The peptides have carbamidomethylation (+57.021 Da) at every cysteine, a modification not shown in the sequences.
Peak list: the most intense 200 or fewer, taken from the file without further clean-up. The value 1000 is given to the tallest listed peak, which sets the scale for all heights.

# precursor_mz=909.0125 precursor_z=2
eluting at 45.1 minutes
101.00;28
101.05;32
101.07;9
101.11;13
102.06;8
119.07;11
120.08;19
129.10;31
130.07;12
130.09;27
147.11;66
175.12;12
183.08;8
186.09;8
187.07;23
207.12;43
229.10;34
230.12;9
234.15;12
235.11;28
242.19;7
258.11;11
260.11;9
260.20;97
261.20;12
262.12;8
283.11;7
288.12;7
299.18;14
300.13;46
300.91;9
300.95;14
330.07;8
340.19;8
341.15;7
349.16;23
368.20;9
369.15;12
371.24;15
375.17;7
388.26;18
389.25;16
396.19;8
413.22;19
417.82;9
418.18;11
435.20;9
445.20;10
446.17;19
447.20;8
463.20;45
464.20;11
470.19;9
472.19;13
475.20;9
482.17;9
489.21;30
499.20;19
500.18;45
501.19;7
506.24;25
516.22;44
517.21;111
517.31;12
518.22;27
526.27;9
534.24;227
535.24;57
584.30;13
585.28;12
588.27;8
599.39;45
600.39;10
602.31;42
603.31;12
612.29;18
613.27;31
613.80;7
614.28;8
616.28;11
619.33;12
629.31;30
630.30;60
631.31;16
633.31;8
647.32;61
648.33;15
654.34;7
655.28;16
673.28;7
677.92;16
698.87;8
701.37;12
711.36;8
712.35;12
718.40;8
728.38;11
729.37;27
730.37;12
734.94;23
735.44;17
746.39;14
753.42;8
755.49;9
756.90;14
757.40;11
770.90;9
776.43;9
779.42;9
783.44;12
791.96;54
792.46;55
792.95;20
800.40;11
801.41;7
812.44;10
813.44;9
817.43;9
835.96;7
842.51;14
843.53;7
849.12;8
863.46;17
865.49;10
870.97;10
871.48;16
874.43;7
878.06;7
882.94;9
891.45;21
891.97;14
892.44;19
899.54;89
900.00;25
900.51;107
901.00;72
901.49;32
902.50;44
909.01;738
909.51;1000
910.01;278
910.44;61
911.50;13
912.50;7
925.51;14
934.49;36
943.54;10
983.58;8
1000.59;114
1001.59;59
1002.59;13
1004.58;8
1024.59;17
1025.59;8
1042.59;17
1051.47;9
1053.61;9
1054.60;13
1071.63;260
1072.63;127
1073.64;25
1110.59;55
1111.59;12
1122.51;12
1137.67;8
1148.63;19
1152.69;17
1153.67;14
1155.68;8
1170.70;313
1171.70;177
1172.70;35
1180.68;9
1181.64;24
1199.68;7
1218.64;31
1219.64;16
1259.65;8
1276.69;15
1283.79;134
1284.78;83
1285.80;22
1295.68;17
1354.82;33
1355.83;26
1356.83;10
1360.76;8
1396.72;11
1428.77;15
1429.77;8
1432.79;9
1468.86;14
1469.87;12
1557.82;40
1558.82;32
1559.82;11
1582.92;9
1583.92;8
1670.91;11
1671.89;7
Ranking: {"SFNNAIVATGSRPIEIK": "99%"}
Chemical formula: C80H133N23O25 | Bond coverage: 15 of 16 | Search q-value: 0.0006 | Protein's organism: Carnobacterium maltaromaticum | Termini: one end was not made by the enzyme | Order not shown by the fragments: P13-I14
Ion assignments:
ion	m/z
immonium K	101.11
immonium E	102.06
immonium F	120.08
y(1)-H2O+	129.10
y(1)-NH3+	130.09
y(1)+	147.11
int. NA	186.09
a(2)+	207.12
int. NN	229.10
int. ATG	230.12
b(2)+	235.11
y(2)-H2O+	242.19
y(2)+	260.20
y(2)+ iso1	261.20
int. FN	262.12
int. NAI	299.18
int. NNA	300.13
int. PIE	340.19
b(3)+	349.16
y(3)-H2O+	371.24
y(3)+	389.25
int. NNAI	413.22
a(4)+	435.20
b(4)-NH3+	446.17
int. FNNA	447.20
b(4)+	463.20
b(4)+ iso1	464.20
a(5)+	506.24
b(5)-NH3+	517.21
b(5)-NH3+ iso1	518.22
b(5)+	534.24
b(5)+ iso1	535.24
y(5)+	599.39
y(5)+ iso1	600.39
a(6)+	619.33
b(6)-H2O+	629.31
b(6)-NH3+	630.30
b(6)-NH3+ iso1	631.31
b(6)+	647.32
b(6)+ iso1	648.33
y(13)++	677.92
a(7)+	718.40
b(7)-H2O+	728.38
b(7)-NH3+	729.37
b(7)-NH3+ iso1	730.37
y(14)++	734.94
y(14)++ iso1	735.44
b(7)+	746.39
y(6)+	755.49
b(15)-NH3++	770.90
b(15)++	779.42
y(15)-NH3++	783.44
y(15)++	791.96
y(15)++ iso1	792.46
b(8)-NH3+	800.40
b(8)-NH3+ iso1	801.41
b(8)+	817.43
b(16)++	835.96
y(7)+	842.51
y(16)++	865.49
y(8)+	899.54
parent-H2O++	900.00
parent++	909.01
parent++ iso1	909.51
y(9)+	1000.59
y(9)+ iso1	1001.59
y(9)+ iso2	1002.59
y(10)-H2O+	1053.61
y(10)-NH3+	1054.60
y(10)+	1071.63
y(10)+ iso1	1072.63
y(10)+ iso2	1073.64
y(11)-H2O+	1152.69
y(11)-NH3+	1153.67
y(11)+	1170.70
y(11)+ iso1	1171.70
y(11)+ iso2	1172.70
b(12)+	1218.64
b(12)+ iso1	1219.64
y(12)+	1283.79
y(12)+ iso1	1284.78
y(13)+	1354.82
y(13)+ iso1	1355.83
y(13)+ iso2	1356.83
b(14)+	1428.77
b(14)+ iso1	1429.77
y(14)+	1468.86
y(14)+ iso1	1469.87
b(15)+	1557.82
b(15)+ iso1	1558.82
b(15)+ iso2	1559.82
y(15)+	1582.92
y(15)+ iso1	1583.92
b(16)+	1670.91

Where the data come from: Sample conditions: material: bacterial cells; medium: meat simulation medium; time: exponential growth phase. Proteins were digested with trypsin. Acquisition: HCD on Q Exactive HF-X.